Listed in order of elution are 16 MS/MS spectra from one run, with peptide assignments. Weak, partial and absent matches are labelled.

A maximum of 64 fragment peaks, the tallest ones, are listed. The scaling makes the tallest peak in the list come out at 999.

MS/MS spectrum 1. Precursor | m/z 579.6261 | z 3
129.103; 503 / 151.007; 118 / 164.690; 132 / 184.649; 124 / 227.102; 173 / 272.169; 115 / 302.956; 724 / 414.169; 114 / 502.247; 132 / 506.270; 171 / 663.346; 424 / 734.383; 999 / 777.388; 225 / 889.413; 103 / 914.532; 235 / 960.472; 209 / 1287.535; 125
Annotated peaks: 734.383 -> b6 | 129.103 -> y1-H2O | 663.346 -> y6 | 777.388 -> y7 | 960.472 -> b8 | 227.102 -> internal PE | 506.270 -> b4 | 502.247 -> y9 2+ | 889.413 -> y8-NH3
First choice: VRYSLDPENPTKSCK (confidence 0.90)
Calculated mass: 1735.8563 Da
Protein's organism: Homo sapiens

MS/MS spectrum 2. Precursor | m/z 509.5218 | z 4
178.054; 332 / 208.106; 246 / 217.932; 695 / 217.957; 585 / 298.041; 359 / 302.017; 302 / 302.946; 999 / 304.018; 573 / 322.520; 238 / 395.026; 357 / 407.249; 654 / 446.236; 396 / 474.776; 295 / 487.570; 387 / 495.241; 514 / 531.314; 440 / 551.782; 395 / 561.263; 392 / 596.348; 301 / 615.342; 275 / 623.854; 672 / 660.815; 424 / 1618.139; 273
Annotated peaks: 623.854 -> b12 2+ | 531.314 -> b10 2+ | 446.236 -> y4 | 561.263 -> y5 | 474.776 -> b9 2+ | 615.342 -> b12-NH3 2+
First choice: RAEGPPRLAIQGPEDSPSR picked at isotope +2 (confidence 0.90)
Calculated mass: 2032.0450 Da
Protein's organism: Homo sapiens

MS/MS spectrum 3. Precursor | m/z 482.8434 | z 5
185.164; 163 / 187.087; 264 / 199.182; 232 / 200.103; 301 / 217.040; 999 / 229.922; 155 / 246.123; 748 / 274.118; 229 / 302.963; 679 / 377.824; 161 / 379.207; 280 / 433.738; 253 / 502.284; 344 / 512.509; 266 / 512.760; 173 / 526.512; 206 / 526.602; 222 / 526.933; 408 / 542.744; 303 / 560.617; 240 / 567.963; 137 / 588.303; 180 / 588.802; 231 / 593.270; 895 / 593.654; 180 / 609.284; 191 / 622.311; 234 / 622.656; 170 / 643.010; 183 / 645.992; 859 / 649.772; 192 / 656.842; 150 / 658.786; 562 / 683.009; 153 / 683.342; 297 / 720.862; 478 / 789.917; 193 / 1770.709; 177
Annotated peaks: 645.992 -> y20 3+ | 246.123 -> a2 | 720.862 -> y15 2+ | 526.933 -> y16 3+ iso1 | 502.284 -> y10 2+ | 683.342 -> y14-H2O 2+ | 622.311 -> y19 3+ | 588.802 -> y12 2+ iso1 | 274.118 -> b2 | 526.602 -> y16 3+ | 588.303 -> y12 2+ | 656.842 -> y13 2+
First choice: SWAQASVTHGAHGDGGRASSLLSR picked at isotope +2 (confidence 0.90)
Calculated mass: 2407.1741 Da
Protein's organism: Homo sapiens

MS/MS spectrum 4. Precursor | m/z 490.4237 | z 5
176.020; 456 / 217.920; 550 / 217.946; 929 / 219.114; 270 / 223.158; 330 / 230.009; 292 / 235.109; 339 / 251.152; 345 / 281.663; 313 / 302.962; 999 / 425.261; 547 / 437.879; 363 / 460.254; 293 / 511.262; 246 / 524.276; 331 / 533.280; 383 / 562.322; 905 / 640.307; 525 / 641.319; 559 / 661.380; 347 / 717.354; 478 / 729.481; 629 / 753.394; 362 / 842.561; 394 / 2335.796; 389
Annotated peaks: 562.322 -> y4 | 641.319 -> y10 2+ | 425.261 -> y3 | 533.280 -> y8 2+ | 661.380 -> y5 | 524.276 -> y8-H2O 2+ | 281.663 -> y4 2+
First choice: C(+57.02)KPC(+57.02)QYEAESEEQFVHHIR picked at isotope +1 (confidence 0.90)
Calculated mass: 2446.0794 Da
Protein's organism: Homo sapiens

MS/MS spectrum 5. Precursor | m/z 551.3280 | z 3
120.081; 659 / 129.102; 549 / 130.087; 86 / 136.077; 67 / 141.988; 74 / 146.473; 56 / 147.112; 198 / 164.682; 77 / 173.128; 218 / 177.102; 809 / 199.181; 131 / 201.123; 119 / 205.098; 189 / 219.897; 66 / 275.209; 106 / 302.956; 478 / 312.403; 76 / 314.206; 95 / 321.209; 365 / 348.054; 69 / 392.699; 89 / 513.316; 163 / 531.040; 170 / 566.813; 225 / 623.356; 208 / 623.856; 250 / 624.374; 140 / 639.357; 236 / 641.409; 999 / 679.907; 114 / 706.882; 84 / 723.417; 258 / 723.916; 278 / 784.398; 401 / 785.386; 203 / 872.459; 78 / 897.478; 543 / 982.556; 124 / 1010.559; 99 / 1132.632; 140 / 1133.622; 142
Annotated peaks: 641.409 -> y5 | 129.102 -> y1-H2O | 897.478 -> b8 | 784.398 -> b7 | 321.209 -> y5 2+ | 147.112 -> y1 | 624.374 -> y5-NH3 | 679.907 -> b12-H2O 2+ | 1010.559 -> b9 | 392.699 -> b7 2+ | 130.087 -> y1-NH3
First choice: AQRELGELIPLRQK picked at isotope +1 (confidence 0.85)
Calculated mass: 1649.9577 Da
Protein's organism: Homo sapiens

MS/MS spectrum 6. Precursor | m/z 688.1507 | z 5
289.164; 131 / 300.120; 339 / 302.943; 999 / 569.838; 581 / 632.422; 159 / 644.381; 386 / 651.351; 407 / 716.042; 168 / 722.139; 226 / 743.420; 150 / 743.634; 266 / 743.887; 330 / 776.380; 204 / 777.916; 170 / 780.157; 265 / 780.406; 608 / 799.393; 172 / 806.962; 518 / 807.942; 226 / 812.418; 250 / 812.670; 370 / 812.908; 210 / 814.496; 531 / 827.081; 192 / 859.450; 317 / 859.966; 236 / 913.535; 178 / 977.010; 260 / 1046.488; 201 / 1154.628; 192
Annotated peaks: 569.838 -> y10 2+ | 814.496 -> y7 | 651.351 -> y17 3+ | 644.381 -> y5 | 300.120 -> b3-H2O | 859.450 -> y15 2+ | 289.164 -> y2
First choice: STEFSGSKTSLDSGVPHYSVTEPQVAVNKINR picked at isotope +2 (confidence 0.60)

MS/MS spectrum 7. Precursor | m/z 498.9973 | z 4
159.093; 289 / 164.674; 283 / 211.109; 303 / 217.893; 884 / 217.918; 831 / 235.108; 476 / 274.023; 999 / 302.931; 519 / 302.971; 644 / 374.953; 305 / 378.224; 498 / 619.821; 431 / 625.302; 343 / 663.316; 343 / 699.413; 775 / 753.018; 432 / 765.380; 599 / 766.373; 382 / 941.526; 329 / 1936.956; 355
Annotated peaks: 699.413 -> y6 | 765.380 -> y13 2+ | 619.821 -> y10 2+ | 941.526 -> y8
First choice: LSDFGFSC(+57.02)HLEPGEKLR picked at isotope +1 (confidence 0.90)
Calculated mass: 1990.9571 Da
Protein's organism: Homo sapiens

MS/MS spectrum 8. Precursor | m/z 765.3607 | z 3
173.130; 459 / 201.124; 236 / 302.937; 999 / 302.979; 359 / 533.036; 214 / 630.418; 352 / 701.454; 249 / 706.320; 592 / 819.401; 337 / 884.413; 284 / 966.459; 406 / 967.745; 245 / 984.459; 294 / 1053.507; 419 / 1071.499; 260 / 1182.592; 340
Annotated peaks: 706.320 -> y6 | 1053.507 -> y9 | 966.459 -> y8 | 819.401 -> y7 | 884.413 -> b8
First choice: EDVKEEPGVQESFLDANMQK picked at isotope +1 (confidence 0.90)
Calculated mass: 2292.0580 Da
Protein's organism: Homo sapiens

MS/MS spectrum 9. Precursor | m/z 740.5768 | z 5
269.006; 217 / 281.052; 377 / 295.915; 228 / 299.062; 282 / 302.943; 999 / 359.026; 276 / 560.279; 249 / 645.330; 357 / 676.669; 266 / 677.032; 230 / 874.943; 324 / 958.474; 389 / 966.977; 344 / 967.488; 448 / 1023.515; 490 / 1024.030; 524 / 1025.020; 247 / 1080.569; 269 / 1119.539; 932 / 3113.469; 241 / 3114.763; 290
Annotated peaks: 1119.539 -> y10 | 1023.515 -> b18 2+ | 967.488 -> b17 2+ iso1 | 958.474 -> b17-NH3 2+ | 966.977 -> b17 2+ | 874.943 -> b15 2+ | 560.279 -> y10 2+
First choice: FHQAESHLKRNEASLPSILQYQPNLSNQMTSK picked at isotope +2 (confidence 0.50)

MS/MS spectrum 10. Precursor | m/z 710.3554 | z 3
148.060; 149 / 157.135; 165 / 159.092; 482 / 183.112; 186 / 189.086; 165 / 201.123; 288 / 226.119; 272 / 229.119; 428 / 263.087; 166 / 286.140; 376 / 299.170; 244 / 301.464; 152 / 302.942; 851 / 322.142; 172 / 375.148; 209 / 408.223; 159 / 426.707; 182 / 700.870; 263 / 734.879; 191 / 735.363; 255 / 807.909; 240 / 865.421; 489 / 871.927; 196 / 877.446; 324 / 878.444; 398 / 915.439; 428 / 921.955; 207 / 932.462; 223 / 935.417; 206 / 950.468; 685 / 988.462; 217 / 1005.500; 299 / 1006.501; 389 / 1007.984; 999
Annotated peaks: 1007.984 -> y17 2+ | 950.468 -> y16 2+ | 865.421 -> y14 2+ | 229.119 -> b2 | 286.140 -> b3 | 201.123 -> a2 | 807.909 -> y13 2+ | 921.955 -> y15 2+ | 408.223 -> y3
First choice: IDGLDFC(+57.02)RDSNVSLKFNK picked at isotope +1 (confidence 0.90)
Calculated mass: 2127.0419 Da
Protein's organism: Homo sapiens

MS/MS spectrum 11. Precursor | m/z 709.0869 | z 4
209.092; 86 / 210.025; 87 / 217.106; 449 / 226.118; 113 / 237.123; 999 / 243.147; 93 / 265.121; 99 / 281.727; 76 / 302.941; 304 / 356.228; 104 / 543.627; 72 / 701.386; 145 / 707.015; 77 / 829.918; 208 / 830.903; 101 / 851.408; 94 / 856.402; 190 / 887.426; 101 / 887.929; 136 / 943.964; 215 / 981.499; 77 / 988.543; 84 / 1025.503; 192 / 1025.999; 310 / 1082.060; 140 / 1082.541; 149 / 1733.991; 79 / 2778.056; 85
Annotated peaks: 237.123 -> a2 | 1025.999 -> y18 2+ iso1 | 943.964 -> y17 2+ | 829.918 -> y15 2+ | 1025.503 -> y18 2+ | 856.402 -> y23 3+ | 701.386 -> y7 | 1082.060 -> y19 2+ | 887.929 -> y16 2+ iso1 | 226.118 -> internal GPA | 887.426 -> y16 2+ | 265.121 -> b2
First choice: TYGESMLYLDGQRHFNSMSGPATLR picked at isotope +2 (confidence 0.90)
Calculated mass: 2830.3167 Da
Protein's organism: Homo sapiens

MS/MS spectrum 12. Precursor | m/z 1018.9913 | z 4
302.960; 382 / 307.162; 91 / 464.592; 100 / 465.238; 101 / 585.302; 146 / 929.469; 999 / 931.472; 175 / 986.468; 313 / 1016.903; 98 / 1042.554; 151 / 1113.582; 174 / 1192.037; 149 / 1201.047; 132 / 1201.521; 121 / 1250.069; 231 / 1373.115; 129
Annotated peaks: 929.469 -> y9 | 986.468 -> b20 2+ | 1250.069 -> b25 2+ | 1113.582 -> y11 | 1042.554 -> y10 | 1192.037 -> b24-NH3 2+ | 465.238 -> y9 2+
First choice: TEAGAETRSPGKAEAESDALPDDTVIESEALPSDIAAEAR picked at isotope +3 (confidence 0.60)

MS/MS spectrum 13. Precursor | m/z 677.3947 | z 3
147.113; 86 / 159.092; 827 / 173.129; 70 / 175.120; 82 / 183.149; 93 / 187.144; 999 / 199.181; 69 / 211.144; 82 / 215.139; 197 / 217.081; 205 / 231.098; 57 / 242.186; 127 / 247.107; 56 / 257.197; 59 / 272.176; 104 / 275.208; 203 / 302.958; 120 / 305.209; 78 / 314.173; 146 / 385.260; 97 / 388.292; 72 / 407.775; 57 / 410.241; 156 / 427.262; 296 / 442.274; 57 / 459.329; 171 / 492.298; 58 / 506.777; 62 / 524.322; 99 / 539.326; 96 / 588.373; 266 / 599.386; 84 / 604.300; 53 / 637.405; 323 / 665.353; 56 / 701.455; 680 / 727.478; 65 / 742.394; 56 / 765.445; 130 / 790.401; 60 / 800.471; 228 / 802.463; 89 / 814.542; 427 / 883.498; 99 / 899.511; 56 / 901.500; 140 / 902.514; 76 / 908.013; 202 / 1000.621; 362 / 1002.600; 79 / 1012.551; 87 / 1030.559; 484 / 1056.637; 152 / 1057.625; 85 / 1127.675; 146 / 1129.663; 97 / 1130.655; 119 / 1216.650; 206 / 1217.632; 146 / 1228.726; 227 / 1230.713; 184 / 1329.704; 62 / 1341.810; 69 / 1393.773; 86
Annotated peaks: 187.144 -> a2 | 1228.726 -> y11 | 908.013 -> y17 2+ | 215.139 -> b2 | 1056.637 -> y9 | 1127.675 -> y10 | 765.445 -> y14 2+ | 385.260 -> y3 | 599.386 -> y5 | 175.120 -> y1 | 1341.810 -> y12 | 727.478 -> y6 | 899.511 -> y17-NH3 2+
First choice: TIGDLSTLTASEIKTLPIR picked at isotope +1 (confidence 0.90)
Calculated mass: 2028.1467 Da
Protein's organism: Homo sapiens

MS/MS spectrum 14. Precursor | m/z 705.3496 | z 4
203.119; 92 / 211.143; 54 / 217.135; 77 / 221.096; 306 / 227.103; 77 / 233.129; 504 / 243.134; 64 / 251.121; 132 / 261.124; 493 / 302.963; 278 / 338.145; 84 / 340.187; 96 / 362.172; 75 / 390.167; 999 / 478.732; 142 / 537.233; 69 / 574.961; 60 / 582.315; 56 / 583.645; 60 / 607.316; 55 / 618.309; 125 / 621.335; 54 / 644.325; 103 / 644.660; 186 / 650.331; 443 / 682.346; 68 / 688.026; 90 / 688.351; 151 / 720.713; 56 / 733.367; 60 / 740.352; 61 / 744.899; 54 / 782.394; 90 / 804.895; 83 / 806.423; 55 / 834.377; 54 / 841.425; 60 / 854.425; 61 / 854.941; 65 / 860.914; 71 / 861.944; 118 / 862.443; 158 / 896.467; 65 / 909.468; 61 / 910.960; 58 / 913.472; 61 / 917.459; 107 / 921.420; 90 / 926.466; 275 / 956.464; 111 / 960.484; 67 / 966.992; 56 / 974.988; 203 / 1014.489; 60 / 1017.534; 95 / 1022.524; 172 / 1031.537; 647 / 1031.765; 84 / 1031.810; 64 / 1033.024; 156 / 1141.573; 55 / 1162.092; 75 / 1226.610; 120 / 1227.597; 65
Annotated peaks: 390.167 -> internal PYE | 1031.537 -> b18 2+ | 650.331 -> b17 3+ | 221.096 -> y2 | 926.466 -> b16 2+ | 974.988 -> b17 2+ | 1022.524 -> b18-H2O 2+ | 862.443 -> b15 2+ iso1 | 478.732 -> b8 2+ | 861.944 -> b15 2+ | 956.464 -> b8 | 917.459 -> b16-H2O 2+ | 340.187 -> internal PEL | 688.026 -> b18 3+ | 338.145 -> b3 | 537.233 -> internal PYEF | 740.352 -> b13-NH3 2+ | 841.425 -> b7 | 574.961 -> b15 3+ | 582.315 -> internal PELLE | 1141.573 -> b10
First choice: EAHFVRTN(+0.98)GKEPELLEPIPYEFMA (confidence 0.85)
Calculated mass: 2817.3684 Da
Protein's organism: Homo sapiens

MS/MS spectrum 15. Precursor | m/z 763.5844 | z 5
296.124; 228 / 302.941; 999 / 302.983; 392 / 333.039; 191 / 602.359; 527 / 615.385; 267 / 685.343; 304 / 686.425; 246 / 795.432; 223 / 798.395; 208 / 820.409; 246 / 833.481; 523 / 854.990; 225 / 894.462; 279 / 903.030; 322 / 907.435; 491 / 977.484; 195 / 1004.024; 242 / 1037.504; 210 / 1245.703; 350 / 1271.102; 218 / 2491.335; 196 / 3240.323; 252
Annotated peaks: 833.481 -> y7 | 907.435 -> b18 2+ | 1245.703 -> y11 | 615.385 -> y5 | 686.425 -> y6
First choice: RPEAAKEEAAWASSSAGNPADGLATEPESVFALDVLR picked at isotope +1 (confidence 0.60)

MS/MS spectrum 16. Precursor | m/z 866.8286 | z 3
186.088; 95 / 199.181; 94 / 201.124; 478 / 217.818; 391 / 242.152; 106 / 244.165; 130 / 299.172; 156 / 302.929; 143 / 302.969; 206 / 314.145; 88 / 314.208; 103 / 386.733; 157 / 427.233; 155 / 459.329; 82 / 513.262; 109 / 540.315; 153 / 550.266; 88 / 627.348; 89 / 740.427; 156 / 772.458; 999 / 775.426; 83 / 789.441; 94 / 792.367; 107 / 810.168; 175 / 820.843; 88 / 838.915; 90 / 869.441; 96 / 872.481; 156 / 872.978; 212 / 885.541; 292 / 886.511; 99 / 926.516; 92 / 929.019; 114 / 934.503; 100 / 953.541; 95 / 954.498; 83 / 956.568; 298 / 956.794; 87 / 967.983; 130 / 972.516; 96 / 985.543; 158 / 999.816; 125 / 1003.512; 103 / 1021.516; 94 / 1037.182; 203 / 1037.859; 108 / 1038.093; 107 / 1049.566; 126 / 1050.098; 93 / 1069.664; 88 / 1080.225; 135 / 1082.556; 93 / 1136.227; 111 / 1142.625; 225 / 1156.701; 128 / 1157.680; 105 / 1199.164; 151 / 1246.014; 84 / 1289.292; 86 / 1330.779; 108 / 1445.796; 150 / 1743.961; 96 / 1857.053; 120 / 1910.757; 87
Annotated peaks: 772.458 -> y7 | 201.124 -> b2 | 956.568 -> y9 | 885.541 -> y8 | 872.978 -> y17 2+ iso1 | 386.733 -> y7 2+ | 299.172 -> internal LGQ | 740.427 -> b7 | 872.481 -> y17 2+ | 427.233 -> internal LGQQ | 1445.796 -> y14 | 1156.701 -> y11 | 1857.053 -> y18 | 929.019 -> y18 2+ | 1330.779 -> y13 | 314.208 -> b3 | 1743.961 -> y17 | 627.348 -> b6 | 1069.664 -> y10 | 314.145 -> internal GQQ | 459.329 -> y4
First choice: TVLGQQILGQLDSSSLALPSEAKLK picked at isotope +2 (confidence 0.98)
Calculated mass: 2595.4483 Da
Protein's organism: Homo sapiens

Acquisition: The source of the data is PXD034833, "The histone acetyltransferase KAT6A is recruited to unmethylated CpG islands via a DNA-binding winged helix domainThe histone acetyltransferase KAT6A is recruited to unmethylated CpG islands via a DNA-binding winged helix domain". Source organism: Homo sapiens. Experimental condition: strain: HEK293; material: cells; extract: FLAG immunoprecipitation. The peptides come from proteins digested with trypsin. Which instrument and fragmentation? Q Exactive HF and HCD.